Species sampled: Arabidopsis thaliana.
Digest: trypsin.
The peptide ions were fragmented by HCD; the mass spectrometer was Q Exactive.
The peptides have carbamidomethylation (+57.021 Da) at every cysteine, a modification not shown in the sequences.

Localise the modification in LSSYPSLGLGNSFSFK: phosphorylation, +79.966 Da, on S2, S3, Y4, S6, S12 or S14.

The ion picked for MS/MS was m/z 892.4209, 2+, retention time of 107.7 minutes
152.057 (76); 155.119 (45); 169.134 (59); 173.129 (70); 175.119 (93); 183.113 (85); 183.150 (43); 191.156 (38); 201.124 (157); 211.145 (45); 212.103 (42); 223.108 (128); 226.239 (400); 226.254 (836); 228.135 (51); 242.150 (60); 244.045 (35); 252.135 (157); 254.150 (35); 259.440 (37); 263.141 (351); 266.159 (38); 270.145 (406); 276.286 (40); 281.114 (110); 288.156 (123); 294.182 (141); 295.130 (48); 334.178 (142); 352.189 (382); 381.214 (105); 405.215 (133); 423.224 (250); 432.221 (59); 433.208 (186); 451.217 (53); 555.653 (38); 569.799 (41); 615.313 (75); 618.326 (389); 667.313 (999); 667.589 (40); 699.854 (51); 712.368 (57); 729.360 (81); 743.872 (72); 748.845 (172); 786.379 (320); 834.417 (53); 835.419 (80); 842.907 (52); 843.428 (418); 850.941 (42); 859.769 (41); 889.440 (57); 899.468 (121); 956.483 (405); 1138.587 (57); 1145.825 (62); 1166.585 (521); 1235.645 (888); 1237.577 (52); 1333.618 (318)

The peptide is LSSYPS[+79.9663]LGLGNSFSFK; the site is S6. The site that agrees with b4 at 451.217, y12++ at 667.313 and y12 at 1333.618 is S6 and not Y4. With the modification on S6 there is a fit to y12++ at 667.313, y13++ at 748.845 and y12 at 1333.618; with it on S3 there is not. There is a fit between y12++ at 667.313, y13++ at 748.845 and y12 at 1333.618 and S6, and none between y12++ at 667.313, y13++ at 748.845 and y12 at 1333.618 and S2.

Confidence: 99%
Fragment matches: y12++ at 667.313, y12-H3PO4 at 1235.645, prec-H3PO4++ at 843.428, b3-H2O at 270.145, y9 at 956.483, y12-H3PO4++ at 618.326, y7 at 786.379, y12 at 1333.618, a4 at 423.224, b4-H2O at 433.208, y13++ at 748.845, b2 at 201.124, y2 at 294.182, b3 at 288.156, y8 at 899.468, y3 at 381.214, b2-H2O at 183.113, y6 at 729.360, y5 at 615.313, a2 at 173.129, y11-H3PO4 at 1138.587, b4 at 451.217, int GLG at 228.135, y13-H3PO4++ at 699.854, y11-H3PO4++ at 569.799